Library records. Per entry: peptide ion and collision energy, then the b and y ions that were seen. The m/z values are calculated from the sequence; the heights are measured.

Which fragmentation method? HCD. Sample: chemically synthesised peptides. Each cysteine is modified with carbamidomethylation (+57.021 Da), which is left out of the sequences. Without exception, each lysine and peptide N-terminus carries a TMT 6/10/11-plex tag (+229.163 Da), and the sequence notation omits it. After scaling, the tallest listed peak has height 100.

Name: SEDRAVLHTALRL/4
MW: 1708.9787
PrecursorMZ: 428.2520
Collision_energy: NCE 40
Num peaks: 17
132.1019 6 y1
287.1896 3 y5++
288.2030 32 y2
317.2022 23 b1
355.7190 3 y6++
359.1901 90 b4++
394.7086 65 b5++
401.2871 42 y3
444.2429 100 b6++
446.2448 32 b2
472.3242 68 y4
500.7849 74 b7++
561.2718 29 b3
569.3143 6 b8++
573.3719 61 y5
710.4308 10 y6
887.4784 10 b6

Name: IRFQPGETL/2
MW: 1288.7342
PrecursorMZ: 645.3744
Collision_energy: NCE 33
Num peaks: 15
132.1019 10 y1
233.1496 46 y2
343.2543 6 b1
387.7448 25 b4++
436.2712 7 b5++
464.7820 11 b6++
499.3554 8 b2
516.2664 44 y5
529.3032 100 b7++
579.8271 72 b8++
774.4824 33 b4
928.5566 6 b6
947.4945 6 y8
1057.5992 21 b7
1158.6469 3 b8

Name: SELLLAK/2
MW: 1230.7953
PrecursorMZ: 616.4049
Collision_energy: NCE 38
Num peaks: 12
317.2022 32 b1
376.2757 69 y1
446.2448 91 b2
447.3128 88 y2
559.3289 86 b3
560.3969 69 y3
672.4130 100 b4
673.4810 31 y4
785.4970 51 b5
786.5651 28 y5
856.5341 25 b6
915.6076 16 y6

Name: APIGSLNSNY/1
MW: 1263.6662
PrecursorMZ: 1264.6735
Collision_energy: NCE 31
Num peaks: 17
296.1241 2 y2
301.2073 100 b1
383.1561 1 y3
398.2601 23 b2
497.1991 3 y4
511.3441 60 b3
568.3656 38 b4
610.2831 2 y5
655.3976 78 b5
697.3151 1 y6
754.3366 5 y7
768.4817 48 b6
867.4207 3 y8
882.5247 61 b7
964.4734 81 y9
969.5566 27 b8
1083.5996 35 b9

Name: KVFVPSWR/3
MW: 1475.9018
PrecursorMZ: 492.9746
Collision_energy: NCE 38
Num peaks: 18
175.1190 80 y1
273.1452 4 y4++
294.2177 35 b1++
343.7519 47 b2++
361.1983 7 y2
417.2861 100 b3++
448.2303 6 y3
466.8203 80 b4++
515.3467 8 b5++
545.2831 57 y4
558.8627 42 b6++
587.4281 9 b1
644.3515 17 y5
686.4965 5 b2
791.4199 17 y6
833.5649 10 b3
890.4883 17 y7
932.6334 8 b4

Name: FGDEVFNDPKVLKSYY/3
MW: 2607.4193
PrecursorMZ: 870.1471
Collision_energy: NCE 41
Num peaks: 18
345.1445 2 y2
377.2386 35 b1
434.2601 14 b2
549.2870 100 b3
678.3297 62 b4
679.9260 4 y7++
728.4524 82 y8++
777.3980 27 b5
785.9659 1 y9++
789.4344 15 y4
804.4271 6 b10++
853.9614 3 b11++
902.5185 14 y5
910.5034 1 b12++
924.4664 9 b6
1001.5869 9 y6
1038.5094 9 b7
1153.5364 40 b8

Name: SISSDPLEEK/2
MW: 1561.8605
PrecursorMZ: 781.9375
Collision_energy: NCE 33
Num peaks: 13
317.2022 22 b1
376.2757 35 y1
430.2863 15 b2
505.3183 19 y2
517.3184 6 b3
604.3503 4 b4
634.3609 5 y3
719.3773 86 b5
844.4977 100 y5
959.5247 6 y6
1046.5568 6 y7
1133.5887 14 y8
1187.5994 8 b9

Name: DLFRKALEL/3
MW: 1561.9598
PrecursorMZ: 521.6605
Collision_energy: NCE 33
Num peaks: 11
132.1019 20 y1
261.1445 6 y2
345.1971 85 b1
381.2290 13 b4++
458.2812 24 b2
479.8160 7 y6++
553.3502 22 y7++
605.3496 6 b3
609.8922 100 y8++
716.4398 4 b8++
802.5236 6 y5

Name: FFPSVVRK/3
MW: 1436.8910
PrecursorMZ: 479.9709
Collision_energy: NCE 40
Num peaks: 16
266.6920 3 y2++
316.2263 3 y3++
365.7605 3 y4++
376.2757 55 y1
377.2386 66 b1
409.2765 2 y5++
457.8029 40 y6++
524.3070 100 b2
531.3371 28 y7++
621.3598 3 b3
708.3918 50 b4
807.4603 17 b5
817.5457 5 y5
906.5287 10 b6
914.5984 34 y6
1061.6669 7 y7

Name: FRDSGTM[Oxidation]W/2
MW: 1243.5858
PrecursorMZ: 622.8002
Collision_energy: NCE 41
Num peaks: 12
205.0972 100 y1
352.1326 9 y2
368.2030 16 b4++
377.2386 31 b1
396.7137 24 b5++
447.2375 67 b6++
520.7552 13 b7++
533.3397 13 b2
648.3667 22 b3
735.3987 9 b4
792.4202 24 b5
893.4678 38 b6

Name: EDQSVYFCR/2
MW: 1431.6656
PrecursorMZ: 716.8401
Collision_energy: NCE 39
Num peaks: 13
175.1190 85 y1
335.1496 19 y2
359.2128 35 b1
474.2397 92 b2
602.2983 34 b3
645.2814 18 y4
689.3303 100 b4
744.3497 13 y5
788.3987 88 b5
951.4621 64 b6
959.4404 89 y7
1074.4673 35 y8
1098.5305 21 b7

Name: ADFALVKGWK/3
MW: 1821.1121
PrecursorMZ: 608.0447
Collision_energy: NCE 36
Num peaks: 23
301.2073 28 b1
376.2757 43 y1
416.2343 100 b2
488.8208 36 y4++
538.3550 26 y5++
562.3550 18 y2
563.3027 21 b3
594.8971 26 y6++
602.3787 57 b7++
619.3765 71 y3
630.4156 23 y7++
634.3398 43 b4
703.9498 81 y8++
723.9291 16 b9++
747.4238 42 b5
761.4633 31 y9++
846.4922 28 b6
976.6344 20 y4
1075.7029 8 y5
1188.7869 4 y6
1203.7501 2 b7
1259.8240 2 y7
1260.7716 2 b8